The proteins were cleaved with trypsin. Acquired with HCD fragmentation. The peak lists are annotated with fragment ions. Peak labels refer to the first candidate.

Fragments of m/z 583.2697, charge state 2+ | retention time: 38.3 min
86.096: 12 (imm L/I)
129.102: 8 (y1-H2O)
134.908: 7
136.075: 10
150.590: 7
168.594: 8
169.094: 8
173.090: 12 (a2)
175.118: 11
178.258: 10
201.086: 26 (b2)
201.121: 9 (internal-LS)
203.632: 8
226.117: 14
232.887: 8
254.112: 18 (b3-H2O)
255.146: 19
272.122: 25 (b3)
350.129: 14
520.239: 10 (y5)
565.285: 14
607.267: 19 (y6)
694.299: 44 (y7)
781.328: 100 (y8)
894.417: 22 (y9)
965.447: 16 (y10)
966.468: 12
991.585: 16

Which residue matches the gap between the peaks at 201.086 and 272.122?
Gap 71.036: alanine (A), residue mass 71.037.

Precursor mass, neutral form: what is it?
Result 1164.525 Da; calc: (m/z − 1.00728) × 2.

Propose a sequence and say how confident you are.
{"EAALSSSGNDSK": "99%"}

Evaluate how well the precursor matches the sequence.
The error is -0.9 ppm, given a calculated m/z of 583.2702.

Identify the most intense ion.
The signal at m/z 781.328 corresponds to y8, namely the last 8 residues (SSSGNDSK), charge 1+.

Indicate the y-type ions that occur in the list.
y5, y6, y7, y8, y9 and y10.

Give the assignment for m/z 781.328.
m/z: 781.328 | Ion: y8 | Description: the last 8 residues (SSSGNDSK), charge 1+